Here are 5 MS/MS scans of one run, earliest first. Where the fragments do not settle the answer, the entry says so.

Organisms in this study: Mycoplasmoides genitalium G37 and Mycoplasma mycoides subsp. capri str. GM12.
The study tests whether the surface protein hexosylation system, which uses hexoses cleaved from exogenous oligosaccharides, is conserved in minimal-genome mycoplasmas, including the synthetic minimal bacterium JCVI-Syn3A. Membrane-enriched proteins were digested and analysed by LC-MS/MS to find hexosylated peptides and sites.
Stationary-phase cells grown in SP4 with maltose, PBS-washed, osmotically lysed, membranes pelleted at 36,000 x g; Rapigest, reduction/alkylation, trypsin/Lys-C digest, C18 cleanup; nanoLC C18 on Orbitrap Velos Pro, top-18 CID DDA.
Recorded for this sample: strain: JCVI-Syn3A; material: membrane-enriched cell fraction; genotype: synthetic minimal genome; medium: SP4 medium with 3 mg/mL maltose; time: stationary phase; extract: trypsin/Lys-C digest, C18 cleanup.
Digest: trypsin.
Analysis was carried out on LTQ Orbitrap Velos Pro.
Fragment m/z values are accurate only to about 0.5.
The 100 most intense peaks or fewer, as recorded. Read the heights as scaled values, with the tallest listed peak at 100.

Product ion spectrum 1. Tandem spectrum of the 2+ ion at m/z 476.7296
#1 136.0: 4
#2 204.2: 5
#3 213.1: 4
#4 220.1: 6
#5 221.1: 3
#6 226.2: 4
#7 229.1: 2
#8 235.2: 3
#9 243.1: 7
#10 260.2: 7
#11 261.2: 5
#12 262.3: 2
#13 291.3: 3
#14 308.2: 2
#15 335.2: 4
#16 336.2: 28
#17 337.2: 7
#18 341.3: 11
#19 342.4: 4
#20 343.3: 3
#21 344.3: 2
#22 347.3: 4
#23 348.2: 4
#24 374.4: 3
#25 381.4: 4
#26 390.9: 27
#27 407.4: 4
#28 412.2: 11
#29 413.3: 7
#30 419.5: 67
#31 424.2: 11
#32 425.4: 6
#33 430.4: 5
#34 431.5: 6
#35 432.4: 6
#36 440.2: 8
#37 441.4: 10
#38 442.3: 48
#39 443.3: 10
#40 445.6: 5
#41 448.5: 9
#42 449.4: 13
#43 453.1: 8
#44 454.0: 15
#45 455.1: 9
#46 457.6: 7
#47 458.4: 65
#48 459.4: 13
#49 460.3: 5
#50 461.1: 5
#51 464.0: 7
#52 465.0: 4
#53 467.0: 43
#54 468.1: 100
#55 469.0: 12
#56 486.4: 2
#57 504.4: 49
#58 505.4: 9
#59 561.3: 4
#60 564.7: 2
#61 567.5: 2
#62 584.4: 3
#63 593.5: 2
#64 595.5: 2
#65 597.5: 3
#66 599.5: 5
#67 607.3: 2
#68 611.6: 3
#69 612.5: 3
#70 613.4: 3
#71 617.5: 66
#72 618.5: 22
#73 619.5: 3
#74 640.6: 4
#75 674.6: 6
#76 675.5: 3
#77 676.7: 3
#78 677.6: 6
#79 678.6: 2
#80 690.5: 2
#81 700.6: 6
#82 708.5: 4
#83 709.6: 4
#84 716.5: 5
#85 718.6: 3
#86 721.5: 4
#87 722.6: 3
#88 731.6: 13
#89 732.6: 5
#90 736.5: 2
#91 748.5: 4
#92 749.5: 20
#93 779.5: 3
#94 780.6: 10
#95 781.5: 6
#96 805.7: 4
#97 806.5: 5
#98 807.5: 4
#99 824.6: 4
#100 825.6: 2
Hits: {"N(deam)GYLYHGK": "very high"}
Explained intensity: 45%; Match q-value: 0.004; Order not shown by the fragments: none
Peak assignments: 468.1 precursor-H2O++; 419.5 y_7++; 617.5 y_5; 504.4 y_4; 336.2 b_3; 390.9 y_6++; 618.5 y_5 iso1; 749.5 b_6; 449.4 b_4; 731.6 b_6-H2O; 341.3 y_3; 780.6 y_6; 505.4 y_4 iso1; 781.5 y_6 iso1; 806.5 b_7; 204.2 y_2; 308.2 a_3

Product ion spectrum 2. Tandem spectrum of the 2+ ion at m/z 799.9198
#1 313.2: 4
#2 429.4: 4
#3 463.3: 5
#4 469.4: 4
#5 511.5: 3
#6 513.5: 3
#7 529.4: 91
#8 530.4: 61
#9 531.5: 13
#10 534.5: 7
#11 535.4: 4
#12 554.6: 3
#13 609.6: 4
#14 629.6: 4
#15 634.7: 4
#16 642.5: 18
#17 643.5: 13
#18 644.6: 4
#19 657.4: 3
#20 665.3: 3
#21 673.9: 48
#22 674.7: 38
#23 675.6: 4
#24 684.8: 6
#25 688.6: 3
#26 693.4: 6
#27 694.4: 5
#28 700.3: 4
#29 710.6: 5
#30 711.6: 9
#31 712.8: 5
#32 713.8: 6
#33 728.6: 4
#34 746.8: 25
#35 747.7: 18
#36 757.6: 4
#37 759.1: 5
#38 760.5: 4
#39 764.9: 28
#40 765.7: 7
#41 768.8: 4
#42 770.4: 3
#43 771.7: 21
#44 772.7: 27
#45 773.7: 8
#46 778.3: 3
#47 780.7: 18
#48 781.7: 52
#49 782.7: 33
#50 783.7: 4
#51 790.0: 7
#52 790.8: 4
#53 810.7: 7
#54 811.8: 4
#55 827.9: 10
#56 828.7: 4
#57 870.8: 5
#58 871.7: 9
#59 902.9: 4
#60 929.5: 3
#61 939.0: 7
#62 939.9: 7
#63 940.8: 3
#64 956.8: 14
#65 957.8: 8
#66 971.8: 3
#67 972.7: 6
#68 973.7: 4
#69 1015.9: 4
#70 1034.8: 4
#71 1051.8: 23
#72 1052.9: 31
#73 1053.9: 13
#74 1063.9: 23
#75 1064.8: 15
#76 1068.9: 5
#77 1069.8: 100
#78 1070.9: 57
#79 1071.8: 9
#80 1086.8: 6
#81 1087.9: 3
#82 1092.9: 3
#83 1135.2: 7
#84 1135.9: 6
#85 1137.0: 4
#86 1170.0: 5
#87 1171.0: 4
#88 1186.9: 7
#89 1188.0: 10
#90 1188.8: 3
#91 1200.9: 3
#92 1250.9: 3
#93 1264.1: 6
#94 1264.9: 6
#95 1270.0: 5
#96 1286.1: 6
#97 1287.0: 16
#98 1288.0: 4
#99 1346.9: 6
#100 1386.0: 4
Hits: {"NVVVTNTVEIPQ(deam)ER": "moderate"}
Peak assignments: 1069.8 b_10; 1070.9 b_10 iso1; 1052.9 b_10-NH3; 772.7 y_6; 1051.8 b_10-H2O; 1287.0 y_11; 956.8 b_9; 1053.9 b_10-NH3 iso1; 827.9 b_8; 1188.0 y_10; 871.7 y_7; 711.6 b_7-NH3; 957.8 b_9 iso1; 773.7 y_6 iso1; 810.7 b_8-NH3; 1086.8 y_9; 972.7 y_8; 1270.0 y_11-NH3; 710.6 b_7-H2O; 1068.9 y_9-H2O; 728.6 b_7; 1288.0 y_11 iso1; 1386.0 y_12; 811.8 b_8-NH3 iso1; 609.6 b_6-H2O; 828.7 b_8 iso1; 973.7 y_8 iso1; 1188.8 y_10 iso1; 1087.9 y_9 iso1

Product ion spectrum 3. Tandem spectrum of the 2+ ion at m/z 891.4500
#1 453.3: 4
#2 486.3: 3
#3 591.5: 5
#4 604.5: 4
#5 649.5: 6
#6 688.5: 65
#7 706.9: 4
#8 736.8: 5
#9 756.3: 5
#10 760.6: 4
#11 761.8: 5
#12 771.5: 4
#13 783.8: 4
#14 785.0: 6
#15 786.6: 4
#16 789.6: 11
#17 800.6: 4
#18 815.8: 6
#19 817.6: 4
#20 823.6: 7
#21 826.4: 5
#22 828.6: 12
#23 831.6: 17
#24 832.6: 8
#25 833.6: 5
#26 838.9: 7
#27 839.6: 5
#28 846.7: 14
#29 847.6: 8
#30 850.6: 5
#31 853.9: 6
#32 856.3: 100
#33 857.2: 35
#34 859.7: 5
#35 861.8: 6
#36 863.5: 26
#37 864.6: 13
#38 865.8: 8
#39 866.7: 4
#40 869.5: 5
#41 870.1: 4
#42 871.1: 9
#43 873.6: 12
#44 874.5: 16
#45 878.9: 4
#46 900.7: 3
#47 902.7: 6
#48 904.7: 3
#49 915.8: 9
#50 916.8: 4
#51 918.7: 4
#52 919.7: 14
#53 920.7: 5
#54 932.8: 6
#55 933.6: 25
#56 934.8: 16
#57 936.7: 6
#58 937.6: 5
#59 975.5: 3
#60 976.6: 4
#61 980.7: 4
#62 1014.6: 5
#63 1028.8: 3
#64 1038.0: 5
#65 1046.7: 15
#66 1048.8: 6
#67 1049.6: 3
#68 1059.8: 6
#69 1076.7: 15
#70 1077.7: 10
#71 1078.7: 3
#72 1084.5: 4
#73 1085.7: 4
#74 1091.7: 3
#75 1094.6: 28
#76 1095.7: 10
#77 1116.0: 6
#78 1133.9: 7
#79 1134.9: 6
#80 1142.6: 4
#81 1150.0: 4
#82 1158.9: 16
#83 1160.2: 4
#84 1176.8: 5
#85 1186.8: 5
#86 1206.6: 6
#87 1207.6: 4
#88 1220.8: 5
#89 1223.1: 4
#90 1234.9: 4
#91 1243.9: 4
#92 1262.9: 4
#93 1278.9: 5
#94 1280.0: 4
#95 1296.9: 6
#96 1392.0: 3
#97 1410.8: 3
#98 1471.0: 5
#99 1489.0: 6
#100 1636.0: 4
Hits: {"(cam)-GEELYSISGTPPSLFK": "low", "GE(cam)ELYSISGTPPSLFK": "very low", "GEE(cam)LYSISGTPPSLFK": "very low"}
Too few site-determining ions to place the modification firmly.
Peak assignments, assuming the first: 688.5 y_6; 1094.6 b_10; 933.6 y_9; 831.6 b_7-H2O; 934.8 y_9 iso1; 1046.7 y_10; 1076.7 b_10-H2O; 846.7 y_8; 828.6 y_8-H2O; 789.6 y_7; 1077.7 b_10-H2O iso1; 1095.7 b_10 iso1; 847.6 y_8 iso1; 832.6 b_7-H2O iso1; 936.7 b_8; 1489.0 b_14; 591.5 y_5; 1636.0 b_15; 771.5 y_7-H2O; 1028.8 y_10-H2O; 975.5 b_9-H2O; 486.3 b_4

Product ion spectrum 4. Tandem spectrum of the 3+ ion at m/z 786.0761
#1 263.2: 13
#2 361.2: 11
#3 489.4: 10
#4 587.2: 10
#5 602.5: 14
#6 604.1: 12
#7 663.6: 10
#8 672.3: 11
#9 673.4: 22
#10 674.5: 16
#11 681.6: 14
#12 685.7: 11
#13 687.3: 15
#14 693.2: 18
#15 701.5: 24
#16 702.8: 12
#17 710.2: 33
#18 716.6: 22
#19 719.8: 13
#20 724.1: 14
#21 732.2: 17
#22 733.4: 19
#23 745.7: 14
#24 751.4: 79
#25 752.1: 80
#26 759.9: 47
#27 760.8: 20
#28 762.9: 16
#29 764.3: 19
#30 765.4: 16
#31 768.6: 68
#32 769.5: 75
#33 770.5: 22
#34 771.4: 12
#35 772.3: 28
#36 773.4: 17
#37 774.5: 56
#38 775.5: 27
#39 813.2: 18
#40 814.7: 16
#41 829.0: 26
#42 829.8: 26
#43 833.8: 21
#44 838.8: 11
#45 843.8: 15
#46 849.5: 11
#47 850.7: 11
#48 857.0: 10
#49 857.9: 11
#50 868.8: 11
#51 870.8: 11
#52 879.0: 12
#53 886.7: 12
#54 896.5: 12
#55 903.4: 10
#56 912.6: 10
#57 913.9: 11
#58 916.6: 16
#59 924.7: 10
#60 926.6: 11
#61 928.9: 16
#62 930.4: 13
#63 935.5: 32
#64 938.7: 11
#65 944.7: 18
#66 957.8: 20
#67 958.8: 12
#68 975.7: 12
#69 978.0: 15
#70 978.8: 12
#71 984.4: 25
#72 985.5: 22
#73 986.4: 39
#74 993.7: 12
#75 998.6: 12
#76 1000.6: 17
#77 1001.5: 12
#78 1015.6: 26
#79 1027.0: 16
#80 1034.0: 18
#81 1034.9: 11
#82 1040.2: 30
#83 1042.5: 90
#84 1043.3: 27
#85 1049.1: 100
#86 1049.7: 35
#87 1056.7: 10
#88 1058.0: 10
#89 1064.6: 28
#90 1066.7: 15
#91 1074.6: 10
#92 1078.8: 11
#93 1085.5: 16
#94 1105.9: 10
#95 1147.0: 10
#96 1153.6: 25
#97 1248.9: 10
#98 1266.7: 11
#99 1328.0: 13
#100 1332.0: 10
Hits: {"(cam)-SELTNVIASHTGTDTVALVGWK": "low", "SE(cam)LTNVIASHTGTDTVALVGWK": "very low"}
Too few site-determining ions to place the modification firmly.
Peak assignments, assuming the first: 1042.5 y_20++; 935.5 y_18++; 772.3 y_7 or y_15++; 701.5 b_6; 673.4 y_6; 693.2 y_13++; 602.5 y_5; 489.4 y_4; 1105.9 b_21++

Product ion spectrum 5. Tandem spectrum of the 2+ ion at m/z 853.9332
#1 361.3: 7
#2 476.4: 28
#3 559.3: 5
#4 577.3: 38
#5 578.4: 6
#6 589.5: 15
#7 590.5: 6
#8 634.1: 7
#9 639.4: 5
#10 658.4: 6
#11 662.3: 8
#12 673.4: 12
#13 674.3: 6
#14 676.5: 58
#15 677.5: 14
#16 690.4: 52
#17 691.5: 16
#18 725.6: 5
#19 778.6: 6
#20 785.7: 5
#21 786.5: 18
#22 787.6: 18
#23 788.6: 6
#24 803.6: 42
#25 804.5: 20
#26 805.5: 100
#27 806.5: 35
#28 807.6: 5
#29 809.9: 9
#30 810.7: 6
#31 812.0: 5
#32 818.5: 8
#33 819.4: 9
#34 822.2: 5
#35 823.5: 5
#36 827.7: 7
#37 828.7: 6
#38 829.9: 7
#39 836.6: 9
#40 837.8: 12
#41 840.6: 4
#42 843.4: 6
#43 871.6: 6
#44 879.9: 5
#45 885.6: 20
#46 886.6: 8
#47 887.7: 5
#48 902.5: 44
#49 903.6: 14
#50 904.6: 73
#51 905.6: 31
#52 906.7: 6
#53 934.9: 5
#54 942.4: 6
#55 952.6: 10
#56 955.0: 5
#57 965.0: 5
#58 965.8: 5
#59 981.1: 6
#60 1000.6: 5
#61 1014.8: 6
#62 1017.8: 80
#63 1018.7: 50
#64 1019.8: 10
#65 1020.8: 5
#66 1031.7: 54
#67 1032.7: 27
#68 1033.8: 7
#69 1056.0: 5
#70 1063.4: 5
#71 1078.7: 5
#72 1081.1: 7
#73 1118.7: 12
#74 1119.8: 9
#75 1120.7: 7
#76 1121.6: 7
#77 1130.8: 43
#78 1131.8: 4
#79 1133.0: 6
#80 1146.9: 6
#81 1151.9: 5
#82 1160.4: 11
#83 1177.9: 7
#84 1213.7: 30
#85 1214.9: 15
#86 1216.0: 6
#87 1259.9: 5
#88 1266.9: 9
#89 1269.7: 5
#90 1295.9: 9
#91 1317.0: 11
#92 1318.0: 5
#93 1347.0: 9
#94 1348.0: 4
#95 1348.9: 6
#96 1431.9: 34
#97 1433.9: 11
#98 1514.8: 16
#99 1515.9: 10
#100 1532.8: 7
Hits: {"(cam)-FADGEILVESIDSVR": "moderate"}
Peak assignments: 805.5 y_7; 1017.8 y_9; 904.6 y_8; 676.5 y_6; 1031.7 b_9; 690.4 b_6; 1018.7 y_9 iso1; 902.5 b_8; 1130.8 y_10; 803.6 b_7; 577.3 b_5; 806.5 y_7 iso1; 1431.9 y_13; 905.6 y_8 iso1; 1213.7 b_11-H2O; 476.4 y_4; 1032.7 b_9 iso1; 804.5 b_7 iso1; 787.6 y_7-H2O; 691.5 b_6 iso1; 1514.8 b_14-H2O; 1214.9 b_11-H2O iso1; 589.5 y_5; 677.5 y_6 iso1; 903.6 b_8 iso1; 1118.7 b_10; 673.4 b_6-NH3; 1317.0 y_12; 1433.9 b_13; 1515.9 b_14-H2O iso1; 1119.8 b_10 iso1; 361.3 y_3; 1532.8 b_14; 578.4 b_5 iso1; 674.3 b_6-NH3 iso1; 590.5 y_5 iso1; 658.4 y_6-H2O; 1259.9 y_11; 1318.0 y_12 iso1; 559.3 b_5-H2O; 1000.6 y_9-NH3; 1131.8 y_10 iso1